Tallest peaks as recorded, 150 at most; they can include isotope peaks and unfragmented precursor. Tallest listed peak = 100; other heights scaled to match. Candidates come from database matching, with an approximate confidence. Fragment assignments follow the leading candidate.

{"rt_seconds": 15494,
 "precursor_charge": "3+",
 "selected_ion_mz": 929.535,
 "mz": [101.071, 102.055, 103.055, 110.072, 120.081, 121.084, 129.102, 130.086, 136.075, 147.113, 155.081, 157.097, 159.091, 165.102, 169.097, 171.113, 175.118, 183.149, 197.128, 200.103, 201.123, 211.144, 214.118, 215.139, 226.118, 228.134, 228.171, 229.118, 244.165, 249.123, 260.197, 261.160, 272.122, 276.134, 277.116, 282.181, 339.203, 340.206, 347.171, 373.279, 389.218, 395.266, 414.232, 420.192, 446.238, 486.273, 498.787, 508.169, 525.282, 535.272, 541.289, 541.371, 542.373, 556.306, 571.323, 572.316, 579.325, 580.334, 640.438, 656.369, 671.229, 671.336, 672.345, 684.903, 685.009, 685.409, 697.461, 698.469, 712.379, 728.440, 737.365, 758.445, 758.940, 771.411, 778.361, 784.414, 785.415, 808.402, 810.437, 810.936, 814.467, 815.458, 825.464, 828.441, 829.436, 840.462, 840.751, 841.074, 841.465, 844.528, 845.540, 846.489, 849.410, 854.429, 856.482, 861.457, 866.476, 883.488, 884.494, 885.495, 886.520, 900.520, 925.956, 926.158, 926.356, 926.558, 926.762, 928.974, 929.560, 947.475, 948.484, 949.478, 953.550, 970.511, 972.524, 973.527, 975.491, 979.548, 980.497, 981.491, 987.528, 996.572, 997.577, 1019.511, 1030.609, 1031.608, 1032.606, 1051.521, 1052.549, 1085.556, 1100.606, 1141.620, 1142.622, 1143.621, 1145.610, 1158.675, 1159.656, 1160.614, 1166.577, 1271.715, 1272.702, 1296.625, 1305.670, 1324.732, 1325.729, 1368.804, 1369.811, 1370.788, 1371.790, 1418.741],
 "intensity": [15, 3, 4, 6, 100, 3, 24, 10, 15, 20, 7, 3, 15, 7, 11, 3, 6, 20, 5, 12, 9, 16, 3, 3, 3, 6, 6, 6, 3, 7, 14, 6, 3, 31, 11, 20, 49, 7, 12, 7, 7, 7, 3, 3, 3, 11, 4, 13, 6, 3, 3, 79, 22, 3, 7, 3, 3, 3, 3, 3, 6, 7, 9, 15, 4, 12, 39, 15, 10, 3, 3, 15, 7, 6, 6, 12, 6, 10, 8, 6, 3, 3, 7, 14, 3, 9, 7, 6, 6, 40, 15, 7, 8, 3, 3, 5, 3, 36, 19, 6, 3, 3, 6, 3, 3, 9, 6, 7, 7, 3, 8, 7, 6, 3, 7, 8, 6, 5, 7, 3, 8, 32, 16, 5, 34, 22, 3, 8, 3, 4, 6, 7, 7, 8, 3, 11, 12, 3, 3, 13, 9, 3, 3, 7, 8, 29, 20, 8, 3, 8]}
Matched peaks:
- 120.08: Imm-F
- 541.37: y5
- 339.20: internal-PLQ
- 844.53: y8
- 697.46: y7
- 883.49: b8
- 1030.61: y9
- 996.57: b9
- 276.13: internal-FQ
- 1368.80: y12
- 129.10: y1-H2O
- 1031.61: y9 isotope
- 542.37: y5 isotope
- 1369.81: y12 isotope
- 282.18: internal-PAI
- 183.15: internal-PL-CO
- 147.11: y1
- 884.49: b8 isotope
- 211.14: internal-PL
- 997.58: b9 isotope
- 684.90: y12^2
- 101.07: Imm-Q
- 758.45: y13^2
- 698.47: y7 isotope
- 159.09: Imm-W
- 260.20: y2
- 1271.72: b11
- 685.41: y12^2 isotope
- 784.41: b7
- 169.10: internal-PA
- 486.27: internal-QFPL
- 1158.68: y10
- 130.09: y1-NH3
- 672.35: internal-PLQWF
- 201.12: internal-DL-CO
- 340.21: internal-PLQ isotope
- 373.28: y3
- 758.94: y13^2 isotope
- 571.32: y10-NH3^2
- 389.22: internal-IFQ
- 395.27: internal-PAIL
- 671.34: b6
- 885.50: b8 2nd isotope
- 525.28: internal-PLQW
- 229.12: internal-DL
- 785.42: b7 isotope
- 261.16: internal-IF
- 197.13: internal-VP
- 979.55: b9-NH3
- 498.79: b9^2
- 102.06: Imm-E
- 1032.61: y9 2nd isotope
- 272.12: internal-EAA
- 121.08: Imm-F isotope
- 572.32: b10^2
- 157.10: internal-GV
- 414.23: b3
- 640.44: y6
- 556.31: b5
Suggested sequence: (+43.01)-KLEAADLVIFQFPLQWFGVPAILK (prob. 0.90)
Elemental formula: C137H208N30O32 | Bonds covered: 18 of 23 | Observed mass: 2785.583 Da | Order not shown by the fragments: K1-E3, P13-L14, P20-A21

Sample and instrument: Species of origin: Homo sapiens. Sample details: material: cell line; strain: KURAMOCHI. The enzyme used for digestion was trypsin. Fragmented using HCD.